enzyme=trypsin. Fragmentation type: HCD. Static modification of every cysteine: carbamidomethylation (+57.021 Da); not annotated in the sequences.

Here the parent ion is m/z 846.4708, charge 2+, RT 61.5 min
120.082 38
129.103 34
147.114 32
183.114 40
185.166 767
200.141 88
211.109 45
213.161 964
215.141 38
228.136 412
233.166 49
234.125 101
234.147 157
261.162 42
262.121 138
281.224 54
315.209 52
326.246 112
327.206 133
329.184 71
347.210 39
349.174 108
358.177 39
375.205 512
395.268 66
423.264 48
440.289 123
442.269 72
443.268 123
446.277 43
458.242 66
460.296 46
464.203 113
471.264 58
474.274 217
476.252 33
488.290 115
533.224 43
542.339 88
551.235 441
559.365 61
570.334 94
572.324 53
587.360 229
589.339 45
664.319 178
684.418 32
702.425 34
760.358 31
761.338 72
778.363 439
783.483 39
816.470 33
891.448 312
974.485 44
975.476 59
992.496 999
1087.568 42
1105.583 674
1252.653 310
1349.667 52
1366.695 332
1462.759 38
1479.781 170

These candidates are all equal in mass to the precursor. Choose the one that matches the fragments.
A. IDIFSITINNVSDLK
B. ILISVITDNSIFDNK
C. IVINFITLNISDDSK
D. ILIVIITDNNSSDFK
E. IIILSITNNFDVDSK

The peptide is IVINFITLNISDDSK (C).

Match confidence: near certain
Annotated peaks: immonium F 120.082, y1-H2O 129.103, y1 147.114, a2 185.166, internal IN-CO 200.141, b2 213.161, internal IT 215.141, internal IN 228.136, internal FI-CO 233.166, internal NF-CO 234.125, y2 234.147, internal FI 261.162, internal NF 262.121, b3 326.246, internal VIN 327.206, internal TLN 329.184, y3 349.174, internal INF 375.205, b4-NH3 423.264, b4 440.289, internal ITLN 442.269, y4 464.203, internal VINF 474.274, internal NFIT 476.252, internal INFI 488.290, y5-H2O 533.224, y5 551.235, a5 559.365, b5-NH3 570.334, b5 587.360, y6 664.319, y7-H2O 760.358, y7-NH3 761.338, y7 778.363, b7-H2O 783.483, y8 891.448, y9-H2O 974.485, y9-NH3 975.476, y9 992.496, y10-H2O 1087.568, y10 1105.583, y11 1252.653, y12-NH3 1349.667, y12 1366.695, y13-NH3 1462.759, y13 1479.781